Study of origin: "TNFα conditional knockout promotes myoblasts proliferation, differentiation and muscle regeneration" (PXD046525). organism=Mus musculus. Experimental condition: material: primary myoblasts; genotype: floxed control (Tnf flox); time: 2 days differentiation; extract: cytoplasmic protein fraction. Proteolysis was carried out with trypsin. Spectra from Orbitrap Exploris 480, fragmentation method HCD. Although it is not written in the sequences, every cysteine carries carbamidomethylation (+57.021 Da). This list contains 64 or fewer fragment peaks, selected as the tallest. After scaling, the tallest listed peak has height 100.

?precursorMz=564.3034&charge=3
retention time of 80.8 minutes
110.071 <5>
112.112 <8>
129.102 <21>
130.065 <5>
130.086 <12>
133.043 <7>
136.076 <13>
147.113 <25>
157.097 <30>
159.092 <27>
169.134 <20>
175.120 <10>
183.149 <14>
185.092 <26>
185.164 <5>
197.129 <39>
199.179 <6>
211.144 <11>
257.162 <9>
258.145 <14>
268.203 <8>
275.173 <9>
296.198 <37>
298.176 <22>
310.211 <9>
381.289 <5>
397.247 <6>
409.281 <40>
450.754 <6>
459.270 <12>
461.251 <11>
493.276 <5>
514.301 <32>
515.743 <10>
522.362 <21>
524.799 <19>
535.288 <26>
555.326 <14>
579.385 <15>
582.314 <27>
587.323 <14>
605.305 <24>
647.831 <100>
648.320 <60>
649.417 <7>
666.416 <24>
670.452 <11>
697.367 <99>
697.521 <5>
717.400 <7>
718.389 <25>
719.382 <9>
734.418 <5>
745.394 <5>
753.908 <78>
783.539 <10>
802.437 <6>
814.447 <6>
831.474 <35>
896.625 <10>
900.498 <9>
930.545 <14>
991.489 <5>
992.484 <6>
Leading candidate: SPLVMDVLNIQGVQR, carrying a sodium ion in place of a proton (+21.982 Da) at an undetermined site
Assignment confidence: good, 90%
Source protein: Cytoplasmic dynein 1 heavy chain 1 (Dync1h1, Q9JHU4)
Protein positions: 1583-1597
Protein's organism: Mus musculus
Measured neutral mass: 1689.888 Da
Peaks accounted for:
110.071 <5> <unknown>
112.112 <8> <unknown>
129.102 <21> <unknown>
130.065 <5> <unknown>
130.086 <12> <unknown>
133.043 <7> <unknown>
136.076 <13> <unknown>
147.113 <25> <unknown>
157.097 <30> <a2>
159.092 <27> <unknown>
169.134 <20> <unknown>
175.120 <10> <y1>
183.149 <14> <unknown>
185.092 <26> <b2>
185.164 <5> <unknown>
197.129 <39> <unknown>
199.179 <6> <unknown>
211.144 <11> <unknown>
257.162 <9> <unknown>
258.145 <14> <unknown>
268.203 <8> <unknown>
275.173 <9> <unknown>
296.198 <37> <unknown>
298.176 <22> <b3>
310.211 <9> <int. PLV>
381.289 <5> <unknown>
397.247 <6> <b4>
409.281 <40> <unknown>
450.754 <6> <unknown>
459.270 <12> <y4>
461.251 <11> <unknown>
493.276 <5> <unknown>
514.301 <32> <unknown>
515.743 <10> <unknown>
522.362 <21> <unknown>
524.799 <19> <unknown>
535.288 <26> <y14^3+>
555.326 <14> <unknown>
579.385 <15> <unknown>
582.314 <27> <y10^2+>
587.323 <14> <y5>
605.305 <24> <unknown>
647.831 <100> <y11^2+>
648.320 <60> <unknown>
649.417 <7> <unknown>
666.416 <24> <unknown>
670.452 <11> <unknown>
697.367 <99> <y12^2+>
697.521 <5> <unknown>
717.400 <7> <unknown>
718.389 <25> <unknown>
719.382 <9> <unknown>
734.418 <5> <unknown>
745.394 <5> <y13-17^2+>
753.908 <78> <y13^2+>
783.539 <10> <unknown>
802.437 <6> <y14^2+>
814.447 <6> <y7>
831.474 <35> <unknown>
896.625 <10> <unknown>
900.498 <9> <unknown>
930.545 <14> <unknown>
991.489 <5> <b9>
992.484 <6> <b9 iso1>